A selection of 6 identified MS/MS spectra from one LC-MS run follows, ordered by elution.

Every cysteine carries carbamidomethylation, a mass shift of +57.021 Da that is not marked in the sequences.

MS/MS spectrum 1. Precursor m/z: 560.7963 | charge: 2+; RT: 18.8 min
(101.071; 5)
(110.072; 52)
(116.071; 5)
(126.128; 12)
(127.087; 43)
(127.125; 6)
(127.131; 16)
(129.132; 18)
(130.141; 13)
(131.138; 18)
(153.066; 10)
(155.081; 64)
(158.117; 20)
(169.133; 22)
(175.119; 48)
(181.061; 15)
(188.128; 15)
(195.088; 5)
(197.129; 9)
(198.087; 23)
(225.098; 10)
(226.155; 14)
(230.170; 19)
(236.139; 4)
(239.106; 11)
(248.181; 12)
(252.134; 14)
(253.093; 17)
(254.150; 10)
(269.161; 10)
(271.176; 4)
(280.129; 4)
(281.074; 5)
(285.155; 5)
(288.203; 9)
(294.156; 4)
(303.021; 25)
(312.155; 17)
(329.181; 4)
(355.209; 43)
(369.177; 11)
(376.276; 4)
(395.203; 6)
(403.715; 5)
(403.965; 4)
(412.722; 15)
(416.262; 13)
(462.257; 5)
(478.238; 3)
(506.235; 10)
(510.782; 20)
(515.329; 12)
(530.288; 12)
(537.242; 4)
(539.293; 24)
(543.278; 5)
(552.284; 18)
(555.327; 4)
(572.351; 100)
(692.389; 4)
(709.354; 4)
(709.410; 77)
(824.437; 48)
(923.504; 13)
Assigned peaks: 175.119 [y1 +R]; 288.203 [y2 +I]; 416.262 [y3 +Q]; 515.329 [y4 +V]; 572.351 [y5 +G]; 709.410 [y6 +H]; 355.209 [y6^2+]; 824.437 [y7 +D]; 412.722 [y7^2+]; 923.504 [y8 +V]; 462.257 [y8^2+]; 510.782 [y9^2+ +P]; 198.087 [b2 +(carb)-GP]; 271.176 [y2-NH3]; 555.327 [y5-NH3]; 692.389 [y6-NH3]; 403.715 [y7-H2O^2+]; 269.161 [a3]; 552.284 [precursor-NH3^2+]; 169.133 [internal PV-CO]; 195.088 [internal HG]; 197.129 [internal PV]; 225.098 [internal DH-CO]; 253.093 [internal DH]; 285.155 [internal GVQ]; 294.156 [internal HGV]; 312.155 [internal PVD]; 506.235 [internal PVDHG]; 101.071 [imm. Q]; 110.072 [imm. H]
Putative peptide: (carb)-GPVDHGVQIR, firm
Theoretical neutral mass: 1119.5785 Da
Bonds covered: 9 of 9
Measured neutral mass: 1119.578 Da

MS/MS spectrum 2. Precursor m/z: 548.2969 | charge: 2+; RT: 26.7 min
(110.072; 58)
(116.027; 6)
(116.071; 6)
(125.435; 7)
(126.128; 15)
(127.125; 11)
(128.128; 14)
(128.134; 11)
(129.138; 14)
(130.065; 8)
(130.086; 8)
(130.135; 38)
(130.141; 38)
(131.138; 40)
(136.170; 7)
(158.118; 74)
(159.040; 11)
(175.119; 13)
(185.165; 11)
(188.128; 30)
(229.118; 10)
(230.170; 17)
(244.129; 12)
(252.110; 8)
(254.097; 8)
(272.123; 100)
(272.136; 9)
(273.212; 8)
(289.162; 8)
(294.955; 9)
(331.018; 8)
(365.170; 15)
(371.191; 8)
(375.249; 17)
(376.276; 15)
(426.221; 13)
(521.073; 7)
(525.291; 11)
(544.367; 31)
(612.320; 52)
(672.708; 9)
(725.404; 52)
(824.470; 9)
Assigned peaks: 175.119 [y1 +R]; 289.162 [y2 +N]; 426.221 [y3 +H]; 525.291 [y4 +V]; 612.320 [y5 +S]; 725.404 [y6 +L]; 824.470 [y7 +V]; 159.040 [b1 +(carb)-D]; 272.123 [b2 +L]; 371.191 [b3 +V]; 272.136 [y2-NH3]; 244.129 [a2]; 252.110 [internal HN]; 110.072 [imm. H]
Putative peptide: (carb)-DLVLSVHNR, firm
Theoretical neutral mass: 1094.5833 Da
Bonds covered: 8 of 8
Measured neutral mass: 1094.579 Da

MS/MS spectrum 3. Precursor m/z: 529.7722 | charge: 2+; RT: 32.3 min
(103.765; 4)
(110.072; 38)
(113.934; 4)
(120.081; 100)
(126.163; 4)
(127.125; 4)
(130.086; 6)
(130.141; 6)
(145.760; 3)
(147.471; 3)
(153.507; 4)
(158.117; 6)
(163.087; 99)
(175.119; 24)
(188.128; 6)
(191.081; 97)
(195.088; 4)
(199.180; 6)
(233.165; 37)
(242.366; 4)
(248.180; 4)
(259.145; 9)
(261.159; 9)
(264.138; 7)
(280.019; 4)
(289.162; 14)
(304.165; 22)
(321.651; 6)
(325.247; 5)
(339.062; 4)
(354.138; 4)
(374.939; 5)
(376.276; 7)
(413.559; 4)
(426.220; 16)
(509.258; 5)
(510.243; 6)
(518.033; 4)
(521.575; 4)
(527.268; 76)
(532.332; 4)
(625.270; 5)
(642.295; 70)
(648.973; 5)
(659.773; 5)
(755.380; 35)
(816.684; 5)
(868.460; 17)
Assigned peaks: 175.119 [y1 +R]; 289.162 [y2 +N]; 426.220 [y3 +H]; 527.268 [y4 +T]; 264.138 [y4^2+]; 642.295 [y5 +D]; 321.651 [y5^2+]; 755.380 [y6 +I]; 868.460 [y7 +L]; 191.081 [b1 +(carb)-F]; 304.165 [b2 +L]; 509.258 [y4-H2O]; 510.243 [y4-NH3]; 625.270 [y5-NH3]; 163.087 [a1]; 354.138 [internal DTH]; 110.072 [imm. H]; 120.081 [imm. F]
Putative peptide: (carb)-FLIDTHNR, firm
Theoretical neutral mass: 1057.5305 Da
Bonds covered: 7 of 7
Measured neutral mass: 1057.530 Da

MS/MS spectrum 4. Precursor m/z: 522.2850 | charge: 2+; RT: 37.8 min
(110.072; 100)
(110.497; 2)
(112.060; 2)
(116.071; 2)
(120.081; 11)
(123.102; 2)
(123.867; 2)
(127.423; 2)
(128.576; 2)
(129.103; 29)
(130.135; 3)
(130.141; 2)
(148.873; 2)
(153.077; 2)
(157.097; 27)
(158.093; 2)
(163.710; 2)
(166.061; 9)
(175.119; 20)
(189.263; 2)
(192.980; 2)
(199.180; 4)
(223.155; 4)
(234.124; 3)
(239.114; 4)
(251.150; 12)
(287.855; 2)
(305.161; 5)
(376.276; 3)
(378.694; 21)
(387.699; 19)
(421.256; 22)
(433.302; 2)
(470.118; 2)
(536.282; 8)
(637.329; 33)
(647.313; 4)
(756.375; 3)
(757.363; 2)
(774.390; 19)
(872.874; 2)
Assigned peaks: 175.119 [y1 +R]; 421.256 [y3 +VF]; 536.282 [y4 +D]; 637.329 [y5 +T]; 774.390 [y6 +H]; 387.699 [y6^2+]; 157.097 [b1 +(carb)-I]; 158.093 [y1-NH3]; 305.161 [y2-NH3]; 756.375 [y6-H2O]; 757.363 [y6-NH3]; 378.694 [y6-H2O^2+]; 129.103 [a1]; 223.155 [internal IH-CO]; 239.114 [internal HT]; 251.150 [internal IH]; 110.072 [imm. H]; 120.081 [imm. F]
Putative peptide: (carb)-IIHTDVFR, firm
Theoretical neutral mass: 1042.5560 Da
Bonds covered: 6 of 7
Measured neutral mass: 1042.555 Da

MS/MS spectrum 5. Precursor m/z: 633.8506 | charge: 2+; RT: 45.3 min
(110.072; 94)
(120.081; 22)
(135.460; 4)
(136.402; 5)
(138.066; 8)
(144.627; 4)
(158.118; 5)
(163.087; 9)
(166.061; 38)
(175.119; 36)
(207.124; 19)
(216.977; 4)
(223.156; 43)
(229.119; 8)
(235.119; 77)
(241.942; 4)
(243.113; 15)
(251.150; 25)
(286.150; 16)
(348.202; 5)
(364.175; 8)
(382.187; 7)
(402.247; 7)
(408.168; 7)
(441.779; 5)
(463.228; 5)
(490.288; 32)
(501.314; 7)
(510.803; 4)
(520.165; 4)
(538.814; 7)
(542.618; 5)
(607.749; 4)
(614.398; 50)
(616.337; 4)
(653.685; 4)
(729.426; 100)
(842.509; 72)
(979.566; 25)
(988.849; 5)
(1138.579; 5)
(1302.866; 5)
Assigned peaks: 175.119 [y1 +R]; 402.247 [y3 +VQ]; 501.314 [y4 +V]; 614.398 [y5 +L]; 729.426 [y6 +D]; 842.509 [y7 +I]; 979.566 [y8 +H]; 490.288 [y8^2+]; 538.814 [y9^2+ +P]; 286.150 [y2-NH3]; 163.087 [a1]; 207.124 [internal PH-CO]; 223.156 [internal HI-CO]; 229.119 [internal ID]; 235.119 [internal PH]; 251.150 [internal HI]; 348.202 [internal PHI]; 463.228 [internal PHID]; 110.072 [imm. H]; 120.081 [imm. F]
Putative peptide: (carb)-FPHIDLVVQR, firm
Theoretical neutral mass: 1265.6881 Da
Bonds covered: 8 of 9
Measured neutral mass: 1265.687 Da

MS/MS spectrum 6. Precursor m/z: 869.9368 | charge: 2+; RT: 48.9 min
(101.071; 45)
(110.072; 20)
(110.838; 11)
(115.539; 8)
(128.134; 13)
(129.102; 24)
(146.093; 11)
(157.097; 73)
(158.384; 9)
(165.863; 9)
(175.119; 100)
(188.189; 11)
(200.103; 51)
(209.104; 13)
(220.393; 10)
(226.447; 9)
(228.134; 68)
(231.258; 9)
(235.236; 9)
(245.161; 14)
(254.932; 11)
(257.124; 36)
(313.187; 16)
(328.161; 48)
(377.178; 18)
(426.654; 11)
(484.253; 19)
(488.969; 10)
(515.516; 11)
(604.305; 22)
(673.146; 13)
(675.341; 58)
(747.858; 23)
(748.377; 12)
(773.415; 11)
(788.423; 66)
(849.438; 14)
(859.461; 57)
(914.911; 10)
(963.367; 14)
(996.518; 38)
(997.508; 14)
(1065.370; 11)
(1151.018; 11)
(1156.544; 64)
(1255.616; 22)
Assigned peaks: 175.119 [y1 +R]; 377.178 [y3 +SD]; 604.305 [y5 +NI]; 675.341 [y6 +A]; 788.423 [y7 +I]; 859.461 [y8 +A]; 996.518 [y9 +H]; 1156.544 [y10 +C]; 1255.616 [y11 +V]; 157.097 [b1 +(carb)-L]; 228.134 [b2 +A]; 484.253 [b4 +QQ]; 747.858 [y13-NH3^2+]; 129.102 [a1]; 200.103 [internal AQ]; 209.104 [internal HA]; 257.124 [internal QQ]; 328.161 [internal AQQ]; 101.071 [imm. Q]; 110.072 [imm. H]
Putative peptide: (carb)-LAQQVCHAIANISDR, firm
Theoretical neutral mass: 1737.8581 Da
Bonds covered: 11 of 14
Measured neutral mass: 1737.859 Da

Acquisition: organism=Homo sapiens. Human lung cancer cell line U1810 was transfected with a miR-372-3p mimic (AAGUGC seed motif) or a control siRNA, in biological triplicate. Proteome changes were measured by TMT-10plex labelling with HiRIEF fractionation to find targets of AAGUGC-microRNAs. Experimental condition: strain: U1810; material: lung cancer cell line cells; time: 32 h after transfection; method: TMT-10plex, HiRIEF, Q Exactive. Proteins were cut into peptides with trypsin. Tandem mass spectra were obtained by HCD.